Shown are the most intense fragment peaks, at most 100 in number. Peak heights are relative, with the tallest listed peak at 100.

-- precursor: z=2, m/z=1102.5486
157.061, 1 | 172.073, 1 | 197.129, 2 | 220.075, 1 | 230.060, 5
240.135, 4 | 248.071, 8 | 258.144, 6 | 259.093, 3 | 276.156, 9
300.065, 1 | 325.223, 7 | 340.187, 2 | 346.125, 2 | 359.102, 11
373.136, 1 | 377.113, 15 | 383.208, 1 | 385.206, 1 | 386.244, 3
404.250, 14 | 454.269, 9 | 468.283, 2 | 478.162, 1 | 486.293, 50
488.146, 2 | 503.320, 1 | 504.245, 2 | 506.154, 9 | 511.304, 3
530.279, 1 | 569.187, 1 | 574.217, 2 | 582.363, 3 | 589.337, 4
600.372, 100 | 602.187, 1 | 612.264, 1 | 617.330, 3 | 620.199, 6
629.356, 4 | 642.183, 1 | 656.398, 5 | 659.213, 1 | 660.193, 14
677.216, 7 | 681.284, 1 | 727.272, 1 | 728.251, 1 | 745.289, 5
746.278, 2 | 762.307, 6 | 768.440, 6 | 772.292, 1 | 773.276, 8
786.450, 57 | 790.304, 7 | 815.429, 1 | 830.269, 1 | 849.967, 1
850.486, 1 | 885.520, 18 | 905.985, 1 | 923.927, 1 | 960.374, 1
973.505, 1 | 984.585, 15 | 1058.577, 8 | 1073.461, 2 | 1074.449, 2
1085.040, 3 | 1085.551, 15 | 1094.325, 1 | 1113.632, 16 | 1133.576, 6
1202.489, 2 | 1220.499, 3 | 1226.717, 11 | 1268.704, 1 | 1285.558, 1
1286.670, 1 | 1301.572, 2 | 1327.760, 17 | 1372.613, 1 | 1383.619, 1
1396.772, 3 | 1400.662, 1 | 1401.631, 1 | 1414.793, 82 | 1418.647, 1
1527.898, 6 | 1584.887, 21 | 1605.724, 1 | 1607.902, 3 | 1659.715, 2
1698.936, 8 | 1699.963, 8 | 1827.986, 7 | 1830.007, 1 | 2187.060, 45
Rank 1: C[Carbamidomethyl]SEENGISTLEVVWPVKEK [high]
Formula: C96H154N24O33S; Calculated mass: 2203.0831 Da; Precursor mass error: -0.2 ppm; Explained intensity: 79%; Backbone bonds with an ion: 16 of 18; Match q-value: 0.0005; Protein's organism: Nematostella vectensis; Measured neutral mass: 2203.083 Da; Residues whose order the peaks leave open: C1-S2, E18-K19
Peaks accounted for:
internal NG: 172.073
internal PV: 197.129
a2: 220.075
b2-H2O: 230.060
b2: 248.071
y2-H2O: 258.144
internal EE: 259.093
y2: 276.156
internal PVK: 325.223
internal SEE: 346.125
b3-H2O: 359.102
internal EEN: 373.136
b3: 377.113
internal VWP: 383.208
y3-H2O: 386.244
y3: 404.250
internal PVKE: 454.269
a4: 478.162
y4-NH3: 486.293
b4-H2O: 488.146
y4: 503.320
b4: 506.154
internal WPVK: 511.304
y5-H2O: 582.363
y5: 600.372
b5-H2O: 602.187
b5: 620.199
b6-H2O: 659.213
b6-NH3: 660.193
b6: 677.216
a7: 762.307
y6-H2O: 768.440
b7-H2O: 772.292
b7-NH3: 773.276
y6: 786.450
b7: 790.304
y15²⁺: 849.967
y7: 885.520
y16-NH3²⁺: 905.985
b9-H2O: 960.374
y8: 984.585
b10-H2O: 1073.461
b10-NH3: 1074.449
y9: 1113.632
b11-H2O: 1202.489
b11: 1220.499
y10: 1226.717
b12-H2O: 1301.572
y11: 1327.760
y12-H2O: 1396.772
b13-NH3: 1401.631
y12: 1414.793
b13: 1418.647
y14: 1584.887
y15: 1698.936
y16: 1827.986

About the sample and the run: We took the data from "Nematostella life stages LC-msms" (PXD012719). In terms of species, the sample is from Nematostella vectensis. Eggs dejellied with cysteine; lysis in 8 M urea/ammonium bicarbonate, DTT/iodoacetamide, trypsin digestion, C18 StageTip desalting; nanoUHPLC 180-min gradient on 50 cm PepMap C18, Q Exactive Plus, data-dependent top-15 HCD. Cleavage enzyme: trypsin. Where isotope peaks gave a fragment's charge, it was converted to its singly charged m/z.